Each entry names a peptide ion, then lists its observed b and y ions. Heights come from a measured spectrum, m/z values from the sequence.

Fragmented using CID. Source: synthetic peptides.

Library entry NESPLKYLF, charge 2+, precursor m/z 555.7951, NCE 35
166.086 190 y1
244.093 330 b2
279.170 70 y2
331.125 170 b3
390.736 80 y6 2+
416.714 110 b7 2+
434.252 30 y7 2+
442.234 120 y3
473.256 639 b8 2+
541.262 50 b5
570.329 40 y4
669.357 150 b6
683.413 10 y5
780.465 529 y6
832.420 340 b7
867.497 519 y7
945.504 999 b8

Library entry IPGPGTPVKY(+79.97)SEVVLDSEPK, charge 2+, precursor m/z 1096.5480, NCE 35
460.240 40 y4
688.351 20 y6
752.876 20 b14 2+
787.420 30 y7
835.408 30 y14 2+
866.932 10 b16 2+
886.488 20 y8
914.442 80 y16 2+
962.969 60 y17 2+
974.969 20 b18 2+
991.480 999 y18 2+
1015.531 30 y9
1023.495 20 b19 2+
1040.006 30 y19 2+
1345.592 10 y11
1405.676 30 b13
1473.687 10 y12
1504.745 20 b14
1669.808 20 y14
1732.856 30 b16

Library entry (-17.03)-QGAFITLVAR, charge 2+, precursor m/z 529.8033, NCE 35
169.061 30 b2
175.119 60 y1
246.156 380 y2
345.224 370 y3
387.166 150 b4
410.258 30 y7 2+
445.777 30 y8 2+
458.309 180 y4
474.287 10 y9 2+
500.250 619 b5
559.356 999 y5
601.298 150 b6
672.440 210 y6
714.382 150 b7
813.451 500 b8
884.488 160 b9

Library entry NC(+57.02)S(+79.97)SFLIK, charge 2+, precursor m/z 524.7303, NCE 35
260.197 310 y2
275.081 310 b2
304.194 20 y5 2+
373.281 260 y3
387.694 30 y6 2+
442.079 110 b3
467.709 999 y7 2+
520.349 10 y4
607.381 300 y5
676.180 350 b5
774.380 729 y6
789.264 120 b6
902.348 150 b7
934.410 40 y7

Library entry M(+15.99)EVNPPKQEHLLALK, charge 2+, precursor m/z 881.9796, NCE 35
277.085 91 b2
331.234 45 y3
376.154 272 b3
444.318 136 y4
490.197 182 b4
557.402 91 y5
637.385 454 y11 2+
660.324 91 b11 2+
694.461 318 y6
716.866 227 b12 2+
743.941 500 y13 2+
752.385 409 b13 2+
808.927 318 b14 2+
823.504 91 y7
951.562 91 y8
1069.498 45 b9
1176.710 182 y10
1273.763 999 y11
1319.641 91 b11
1387.806 227 y12
1432.725 91 b12

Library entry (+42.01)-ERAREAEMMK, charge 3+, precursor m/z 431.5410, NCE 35
147.113 100 y1
278.153 70 y2
328.162 20 b2
342.675 80 b5 2+
378.193 60 b6 2+
399.199 20 b3
409.194 130 y3
442.715 529 b7 2+
483.231 30 y8 2+
508.235 919 b8 2+
538.236 30 y4
561.281 30 y9 2+
573.755 999 b9 2+
609.273 20 y5
738.316 20 y6
1015.463 20 b8